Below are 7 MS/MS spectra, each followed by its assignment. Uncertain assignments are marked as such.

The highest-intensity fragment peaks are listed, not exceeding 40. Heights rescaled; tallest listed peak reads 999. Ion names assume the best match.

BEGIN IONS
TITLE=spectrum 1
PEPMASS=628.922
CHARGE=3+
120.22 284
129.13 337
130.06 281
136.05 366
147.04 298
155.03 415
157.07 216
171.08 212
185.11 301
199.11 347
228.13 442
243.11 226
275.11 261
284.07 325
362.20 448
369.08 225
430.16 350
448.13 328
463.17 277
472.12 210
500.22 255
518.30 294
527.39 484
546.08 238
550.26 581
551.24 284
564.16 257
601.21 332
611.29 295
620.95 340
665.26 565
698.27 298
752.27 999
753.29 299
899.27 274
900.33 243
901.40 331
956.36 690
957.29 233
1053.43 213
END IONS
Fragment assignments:
ion	m/z
y1 +K	147.04
y3 +GA	275.11
y4 +S	362.20
y5 +T	463.17
y6 +S	550.26
y7 +D	665.26
y8 +S	752.27
y9 +F	899.27
y10 +G	956.36
y11 +P	1053.43
y11++	527.39
y1-H2O	129.13
b5-H2O	564.16
b10-H3PO4++ or y11-H2O++	518.30
immonium F	120.22
immonium Y	136.05
y6 13C	551.24
y8 13C	753.29
y10 13C	957.29
Best candidate: ESS(+79.97)PTYSPGFSDSTSGAK, 55%; alternatively ES(+79.97)SPTYSPGFSDSTSGAK, 20%; alternatively ESSPTYS(+79.97)PGFSDSTSGAK, 10%; alternatively ESSPT(+79.97)YSPGFSDSTSGAK, 10%
The doubt is over which residue is modified.

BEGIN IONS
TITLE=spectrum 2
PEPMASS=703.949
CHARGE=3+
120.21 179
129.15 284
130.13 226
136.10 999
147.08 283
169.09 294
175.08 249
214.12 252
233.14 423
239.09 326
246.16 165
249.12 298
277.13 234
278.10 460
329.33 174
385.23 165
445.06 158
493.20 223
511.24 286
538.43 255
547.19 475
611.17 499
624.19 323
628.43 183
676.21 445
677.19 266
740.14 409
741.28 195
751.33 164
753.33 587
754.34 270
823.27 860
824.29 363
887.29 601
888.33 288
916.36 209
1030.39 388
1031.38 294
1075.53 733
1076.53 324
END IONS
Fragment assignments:
ion	m/z
y1 +R	175.08
y2 +C	278.10
y5 +GM(+15.99)E	611.17
y6 +E	740.14
y7 +F	887.29
b2 +TH	239.09
b5 +NSA	511.24
b6 +L	624.19
b7 +E	753.33
b5-H2O	493.20
y6 13C	741.28
b7 13C	754.34
y7 13C	888.33
Best candidate: THNSALEY(+79.97)NIFEGM(+15.99)ECR, 99%

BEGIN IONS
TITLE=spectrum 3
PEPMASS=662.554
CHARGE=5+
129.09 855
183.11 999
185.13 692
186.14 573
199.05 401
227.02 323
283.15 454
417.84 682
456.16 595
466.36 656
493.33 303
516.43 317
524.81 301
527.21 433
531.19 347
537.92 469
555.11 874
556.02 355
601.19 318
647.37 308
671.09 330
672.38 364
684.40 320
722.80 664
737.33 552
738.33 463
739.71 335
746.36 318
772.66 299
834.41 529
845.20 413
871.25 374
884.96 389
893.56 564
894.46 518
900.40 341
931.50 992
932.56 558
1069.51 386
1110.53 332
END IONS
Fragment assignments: nothing assigned
Best candidate: none found

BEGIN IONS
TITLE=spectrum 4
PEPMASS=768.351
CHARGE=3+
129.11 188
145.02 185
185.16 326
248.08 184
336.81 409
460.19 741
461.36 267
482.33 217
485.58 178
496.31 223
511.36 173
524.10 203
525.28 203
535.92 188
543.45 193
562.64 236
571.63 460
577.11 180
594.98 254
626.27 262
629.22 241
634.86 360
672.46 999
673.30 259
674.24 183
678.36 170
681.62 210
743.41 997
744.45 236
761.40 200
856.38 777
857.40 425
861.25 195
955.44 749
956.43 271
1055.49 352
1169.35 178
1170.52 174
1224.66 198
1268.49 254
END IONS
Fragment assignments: nothing assigned
Best candidate: no reliable match

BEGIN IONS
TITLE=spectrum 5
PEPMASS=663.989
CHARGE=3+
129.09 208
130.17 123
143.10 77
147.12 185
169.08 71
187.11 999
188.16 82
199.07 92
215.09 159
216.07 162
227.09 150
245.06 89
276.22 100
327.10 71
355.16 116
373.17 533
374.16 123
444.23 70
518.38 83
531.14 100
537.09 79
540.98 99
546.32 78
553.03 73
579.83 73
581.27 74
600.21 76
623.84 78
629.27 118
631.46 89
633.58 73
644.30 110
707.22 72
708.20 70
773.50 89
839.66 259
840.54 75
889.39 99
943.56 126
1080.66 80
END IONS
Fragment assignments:
ion	m/z
y1 +K	147.12
y2 +E	276.22
y3 +P	373.17
y4 +A	444.23
y5 +S	531.14
y6 +L	644.30
y7 +E	773.50
y9 +GL	943.56
y10 +H	1080.66
y10++	540.98
b2 +TL	215.09
b4++ +SK	216.07
b10++	553.03
y1-H2O	129.09
y12-H2O++	623.84
y16-H3PO4++	839.66
b11-H2O++	600.21
a2	187.11
precursor-H3PO4+++	631.46
y3 13C	374.16
Best candidate: TLSKES(+79.97)PSHGLELSAPEK, 55%; alternatively TLS(+79.97)KESPSHGLELSAPEK, 25%; alternatively TLSKESPS(+79.97)HGLELSAPEK, 20%
The doubt is over which residue is modified.

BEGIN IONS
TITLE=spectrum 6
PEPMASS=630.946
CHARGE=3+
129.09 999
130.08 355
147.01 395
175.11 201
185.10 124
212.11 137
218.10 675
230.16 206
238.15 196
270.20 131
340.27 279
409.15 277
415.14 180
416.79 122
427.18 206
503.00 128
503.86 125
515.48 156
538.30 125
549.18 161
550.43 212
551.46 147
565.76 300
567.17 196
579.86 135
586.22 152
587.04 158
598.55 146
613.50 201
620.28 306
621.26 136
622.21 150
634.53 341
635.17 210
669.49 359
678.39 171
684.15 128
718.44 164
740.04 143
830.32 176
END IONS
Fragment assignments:
ion	m/z
y1 +K	147.01
y2 +A	218.10
y5 +SED	549.18
y6 +A	620.28
y10++	550.43
b3 +AGT	230.16
b6 +KS(+79.97)P	622.21
y14-H3PO4++	718.44
b3-H2O	212.11
b4-H2O	340.27
b5-H3PO4	427.18
b2 or y1-H2O	129.09
precursor-H3PO4+++	598.55
y6 13C	621.26
Best candidate: AGTKS(+79.97)PAVS(+79.97)PSKASEDAK, 50%; alternatively AGTKS(+79.97)PAVSPS(+79.97)KASEDAK, 25%; alternatively AGT(+79.97)KSPAVS(+79.97)PSKASEDAK, 10%; alternatively AGTKSPAVS(+79.97)PS(+79.97)KASEDAK, 5%
The doubt is over which residue is modified.

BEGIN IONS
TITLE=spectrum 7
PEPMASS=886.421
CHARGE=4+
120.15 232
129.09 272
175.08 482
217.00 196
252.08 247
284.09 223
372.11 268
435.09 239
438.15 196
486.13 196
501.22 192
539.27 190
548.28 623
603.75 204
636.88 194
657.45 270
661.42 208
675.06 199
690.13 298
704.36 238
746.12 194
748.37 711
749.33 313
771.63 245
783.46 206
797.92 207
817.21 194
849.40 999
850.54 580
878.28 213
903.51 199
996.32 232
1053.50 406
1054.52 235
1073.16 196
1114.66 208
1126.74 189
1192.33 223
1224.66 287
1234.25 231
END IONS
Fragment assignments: nothing assigned
Best candidate: no peptide assigned

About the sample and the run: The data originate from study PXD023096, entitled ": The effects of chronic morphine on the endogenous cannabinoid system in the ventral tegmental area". Taxonomy: Rattus norvegicus. The study asks how repeated (sustained) morphine exposure alters the endogenous cannabinoid system in the rat ventral tegmental area. Ventral tegmental area tissue from rats given morphine or saline twice daily for five days was compared by label-free proteomics: eight rats, each lane cut into seven gel slices. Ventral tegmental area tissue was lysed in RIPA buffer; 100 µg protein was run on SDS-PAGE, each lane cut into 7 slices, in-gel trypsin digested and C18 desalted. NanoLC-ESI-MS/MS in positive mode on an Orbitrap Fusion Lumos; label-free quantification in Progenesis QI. For these measurements the instrument was Orbitrap Fusion Lumos. Expect fragment mass errors of up to 0.5 m/z.